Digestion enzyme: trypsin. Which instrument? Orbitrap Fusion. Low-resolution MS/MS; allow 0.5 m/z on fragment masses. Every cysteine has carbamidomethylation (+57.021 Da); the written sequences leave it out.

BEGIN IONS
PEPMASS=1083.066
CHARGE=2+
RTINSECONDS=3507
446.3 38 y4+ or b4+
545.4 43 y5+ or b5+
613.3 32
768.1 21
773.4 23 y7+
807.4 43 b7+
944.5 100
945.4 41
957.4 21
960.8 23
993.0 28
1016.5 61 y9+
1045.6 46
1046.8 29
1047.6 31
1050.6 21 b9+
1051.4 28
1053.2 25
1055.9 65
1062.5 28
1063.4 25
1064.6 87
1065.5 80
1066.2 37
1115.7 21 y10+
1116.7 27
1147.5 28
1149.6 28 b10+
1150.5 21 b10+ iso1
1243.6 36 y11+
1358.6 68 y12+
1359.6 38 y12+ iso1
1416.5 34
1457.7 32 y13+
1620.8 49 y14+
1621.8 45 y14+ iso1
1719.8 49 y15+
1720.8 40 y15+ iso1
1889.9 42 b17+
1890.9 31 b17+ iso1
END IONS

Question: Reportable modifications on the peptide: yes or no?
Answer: Modifications to report: none.

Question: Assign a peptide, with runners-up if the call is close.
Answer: GFIQVYVDQVDQDIVAVTR
Confidence in the match: 0.99
Other contenders: none